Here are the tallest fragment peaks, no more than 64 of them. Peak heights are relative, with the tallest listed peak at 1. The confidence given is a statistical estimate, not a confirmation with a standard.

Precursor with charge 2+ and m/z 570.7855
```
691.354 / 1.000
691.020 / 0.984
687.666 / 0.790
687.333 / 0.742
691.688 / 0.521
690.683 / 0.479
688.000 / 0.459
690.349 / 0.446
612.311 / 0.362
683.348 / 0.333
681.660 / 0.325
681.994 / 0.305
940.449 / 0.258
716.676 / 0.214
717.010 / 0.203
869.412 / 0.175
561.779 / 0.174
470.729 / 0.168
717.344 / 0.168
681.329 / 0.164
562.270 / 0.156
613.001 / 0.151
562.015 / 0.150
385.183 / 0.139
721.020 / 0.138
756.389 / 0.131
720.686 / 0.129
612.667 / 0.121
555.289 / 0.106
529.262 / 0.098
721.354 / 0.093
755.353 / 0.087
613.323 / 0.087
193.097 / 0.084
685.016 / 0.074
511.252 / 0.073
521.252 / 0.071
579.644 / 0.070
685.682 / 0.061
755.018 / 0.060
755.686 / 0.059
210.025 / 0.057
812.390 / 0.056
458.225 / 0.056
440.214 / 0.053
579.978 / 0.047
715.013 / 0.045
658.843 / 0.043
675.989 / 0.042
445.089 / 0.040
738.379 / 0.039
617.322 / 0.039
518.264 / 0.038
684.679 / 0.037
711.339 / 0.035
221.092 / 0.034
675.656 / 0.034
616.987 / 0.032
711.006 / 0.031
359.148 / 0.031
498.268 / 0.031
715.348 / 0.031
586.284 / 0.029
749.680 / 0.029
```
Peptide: VTAGEAGGITQH (99%)
Modified residues: none
Elemental formula: C47H77N15O18
Monoisotopic mass: 1139.5571 Da
Matched intensity: 22%
Backbone bonds with an ion: 9 of 11
Protein match: Translation initiation factor IF-2 (infB, P65133)
Termini: one end was not made by the enzyme
Fragment annotation: 612.311 [y6]; 683.348 [y7]; 940.449 [y10]; 869.412 [y9]; 561.779 [precursor-18^2]; 470.729 [y10^2]; 562.270 [precursor-17^2]; 385.183 [y3]; 756.389 [b9]; 555.289 [y5]; 529.262 [b6]; 511.252 [b6-18]; 521.252 [y11^2]; 812.390 [y8]; 458.225 [b5]; 440.214 [b5-18]; 738.379 [b9-18]; 498.268 [y4]; 586.284 [b7]

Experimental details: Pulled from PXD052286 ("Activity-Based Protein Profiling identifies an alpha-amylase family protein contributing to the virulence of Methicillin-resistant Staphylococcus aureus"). Biological source: Staphylococcus aureus. Live cells labelled with biotinylated probes (2 µM) or DMSO, lysed in RIPA, streptavidin enrichment, on-bead trypsin digestion, C18 cleanup; nanoLC C18 60 min gradient, Orbitrap Exploris 480 DDA Top20; Proteome Discoverer 2.5. Recorded for this sample: strain: USA300 JE2; material: cells; medium: tryptic soy agar with 100 mM MgCl2; time: 24 h growth; extract: streptavidin enrichment of probe-labelled proteins. Peptides were produced with trypsin as the protease. Peptide fragmentation: CID.